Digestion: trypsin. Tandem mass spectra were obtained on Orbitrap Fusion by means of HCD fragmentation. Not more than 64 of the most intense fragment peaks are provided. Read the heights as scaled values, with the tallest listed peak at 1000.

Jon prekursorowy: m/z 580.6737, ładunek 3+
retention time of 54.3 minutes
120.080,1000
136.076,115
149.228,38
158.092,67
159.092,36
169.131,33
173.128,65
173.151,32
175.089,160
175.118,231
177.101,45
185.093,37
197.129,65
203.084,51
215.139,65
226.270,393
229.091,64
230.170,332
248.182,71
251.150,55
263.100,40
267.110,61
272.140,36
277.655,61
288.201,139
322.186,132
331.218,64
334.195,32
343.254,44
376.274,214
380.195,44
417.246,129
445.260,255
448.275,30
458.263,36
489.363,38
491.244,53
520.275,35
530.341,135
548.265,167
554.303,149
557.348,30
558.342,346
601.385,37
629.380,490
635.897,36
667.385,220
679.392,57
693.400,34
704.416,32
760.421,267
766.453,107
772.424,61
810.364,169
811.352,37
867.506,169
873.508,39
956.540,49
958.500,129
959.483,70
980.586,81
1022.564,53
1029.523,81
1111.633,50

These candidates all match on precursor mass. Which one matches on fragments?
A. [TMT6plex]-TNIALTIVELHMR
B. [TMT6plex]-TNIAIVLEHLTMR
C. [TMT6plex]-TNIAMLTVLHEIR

C
A count of matched b and y ions gives 6 for A, 6 for B and 17 for C.

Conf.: very high, 99%
Peak assignments: 175.118 -> y1 +R; 288.201 -> y2 +I; 417.246 -> y3 +E; 554.303 -> y4 +H; 277.655 -> y4++; 667.385 -> y5 +L; 334.195 -> y5++; 766.453 -> y6 +V; 867.506 -> y7 +T; 980.586 -> y8 +L; 1111.633 -> y9 +M; 331.218 -> b1 +[TMT6plex]-T; 445.260 -> b2 +N; 558.342 -> b3 +I; 629.380 -> b4 +A; 760.421 -> b5 +M; 873.508 -> b6 +L; 158.092 -> y1-NH3; 956.540 -> b7-H2O; 601.385 -> a4; 175.089 -> int(AM-CO); 197.129 -> int(LT-H2O); 203.084 -> int(AM); 215.139 -> int(LT); 251.150 -> int(LH); 267.110 -> int(HE); 380.195 -> int(LHE); 230.170 -> tag ion